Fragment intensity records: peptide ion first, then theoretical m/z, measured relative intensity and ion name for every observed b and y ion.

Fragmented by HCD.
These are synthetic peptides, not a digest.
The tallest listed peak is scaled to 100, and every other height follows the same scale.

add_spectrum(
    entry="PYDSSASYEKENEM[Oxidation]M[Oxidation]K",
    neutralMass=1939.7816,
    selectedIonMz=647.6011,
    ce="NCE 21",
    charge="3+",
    ions=[(147.113,2.8,"y1"),(261.123,37.3,"b2"),(294.148,1.6,"y2"),(376.150,16.3,"b3"),(441.184,5.6,"y3"),(463.182,4.0,"b4"),(471.207,5.2,"y7^2"),(535.728,2.0,"y8^2"),(550.214,3.0,"b5"),(617.260,6.6,"y9^2"),(621.251,5.4,"b6"),(629.267,7.0,"b11^2"),(660.776,6.4,"y10^2"),(684.269,5.0,"y5"),(696.294,5.9,"y11^2"),(708.284,2.1,"b7"),(739.811,7.8,"y12^2"),(750.810,4.0,"b13^2"),(783.327,24.7,"y13^2"),(813.312,4.3,"y6"),(840.840,100.0,"y14^2"),(871.347,1.5,"b8"),(897.845,1.7,"b15^2"),(922.372,44.8,"y15^2"),(941.407,3.2,"y7"),(1000.389,3.4,"b9")]
)

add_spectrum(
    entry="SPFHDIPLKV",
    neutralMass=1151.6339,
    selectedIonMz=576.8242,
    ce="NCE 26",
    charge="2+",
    ions=[(118.086,3.6,"y1"),(185.092,8.6,"b2"),(246.181,39.1,"y2"),(332.160,5.5,"b3"),(359.265,3.9,"y3"),(397.695,13.3,"b7^2"),(411.248,8.1,"y7^2"),(456.318,33.0,"y4"),(469.219,7.3,"b4"),(484.782,17.2,"y8^2"),(518.285,13.1,"b9^2"),(533.308,14.8,"y9^2"),(569.402,11.2,"y5"),(584.246,22.4,"b5"),(684.429,11.1,"y6"),(697.330,77.0,"b6"),(794.383,11.6,"b7"),(821.488,17.2,"y7"),(907.467,100.0,"b8"),(968.556,11.4,"y8"),(1035.562,2.6,"b9")]
)

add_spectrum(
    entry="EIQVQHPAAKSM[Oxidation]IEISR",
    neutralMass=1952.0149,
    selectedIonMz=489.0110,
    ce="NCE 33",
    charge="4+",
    ions=[(175.119,10.2,"y1"),(243.134,2.2,"b2"),(262.151,5.4,"y2"),(375.235,12.8,"y3"),(406.889,10.9,"y11^3"),(452.575,15.6,"y12^3"),(490.266,15.3,"y8^2"),(504.278,23.6,"y4"),(525.784,10.4,"y9^2"),(561.303,13.3,"y10^2"),(570.970,2.6,"y15^3"),(609.829,100.0,"y11^2"),(617.362,17.7,"y5"),(678.359,13.5,"y12^2"),(725.380,2.5,"b13^2"),(764.397,4.3,"y6"),(851.429,17.2,"y7"),(979.524,4.9,"y8"),(1050.561,5.7,"y9")]
)

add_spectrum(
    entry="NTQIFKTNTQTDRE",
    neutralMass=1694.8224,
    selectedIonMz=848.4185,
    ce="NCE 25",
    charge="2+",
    ions=[(216.098,19.7,"b2"),(304.162,45.7,"y2"),(344.156,93.6,"b3"),(419.188,7.1,"y3"),(457.241,86.6,"b4"),(520.236,14.0,"y4"),(546.768,3.2,"y9^2"),(604.309,21.1,"b5"),(620.302,13.7,"y10^2"),(648.295,10.5,"y5"),(676.844,17.4,"y11^2"),(740.873,50.1,"y12^2"),(749.342,15.8,"y6"),(774.892,24.4,"b13^2"),(791.397,36.9,"y13^2"),(833.452,19.6,"b7"),(863.385,36.4,"y7"),(947.495,6.0,"b8"),(964.433,100.0,"y8"),(1048.542,2.6,"b9"),(1092.528,60.8,"y9"),(1176.601,2.1,"b10"),(1239.596,84.3,"y10"),(1352.680,29.1,"y11"),(1392.675,11.8,"b12"),(1480.739,5.7,"y12")]
)

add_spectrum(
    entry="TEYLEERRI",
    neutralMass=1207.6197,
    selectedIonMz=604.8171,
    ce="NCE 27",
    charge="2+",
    ions=[(231.098,57.7,"b2"),(394.161,49.0,"b3"),(444.304,45.6,"y3"),(489.772,100.0,"y7^2"),(539.270,37.2,"b8^2")]
)

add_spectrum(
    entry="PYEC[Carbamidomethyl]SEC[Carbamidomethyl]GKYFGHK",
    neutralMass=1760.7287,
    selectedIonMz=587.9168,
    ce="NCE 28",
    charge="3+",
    ions=[(261.123,38.0,"b2"),(284.172,5.9,"y2"),(326.166,1.8,"y5^2"),(341.193,7.0,"y3"),(390.166,17.0,"b3"),(390.214,1.1,"y6^2"),(418.724,2.4,"y7^2"),(488.262,9.3,"y4"),(498.740,14.9,"y8^2"),(550.197,6.9,"b4"),(563.261,2.6,"y9^2"),(606.777,13.0,"y10^2"),(637.229,3.9,"b5"),(637.744,2.1,"b10^2"),(651.325,19.5,"y5"),(686.792,41.2,"y11^2"),(739.789,1.4,"b12^2"),(751.314,100.0,"y12^2"),(766.271,5.6,"b6"),(808.319,16.8,"b13^2"),(832.845,94.9,"y13^2"),(836.441,9.3,"y7"),(926.302,2.2,"b7"),(983.323,1.7,"b8"),(996.472,6.9,"y8"),(1111.418,1.6,"b9"),(1125.515,1.9,"y9"),(1212.547,4.1,"y10"),(1372.577,1.3,"y11"),(1478.572,0.6,"b12")]
)

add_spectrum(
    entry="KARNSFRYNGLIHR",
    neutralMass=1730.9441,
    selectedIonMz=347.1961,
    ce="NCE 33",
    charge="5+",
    ions=[(156.593,21.3,"y2^2"),(175.119,91.6,"y1"),(200.139,0.7,"b2"),(213.135,9.5,"y3^2"),(269.677,0.8,"y4^2"),(287.500,0.6,"b7^3"),(298.187,1.3,"y5^2"),(312.178,100.0,"y2"),(341.854,0.9,"b8^3"),(352.696,1.4,"b6^2"),(355.209,0.8,"y6^2"),(379.869,1.3,"b9^3"),(398.876,1.4,"b10^3"),(421.563,1.7,"y10^3"),(425.262,47.4,"y3"),(430.746,1.2,"b7^2"),(436.741,0.8,"y7^2"),(514.791,1.8,"y8^2"),(538.346,2.4,"y4"),(569.299,4.0,"b9^2"),(595.367,1.3,"y5"),(597.810,7.5,"b10^2"),(631.841,3.6,"y10^2")]
)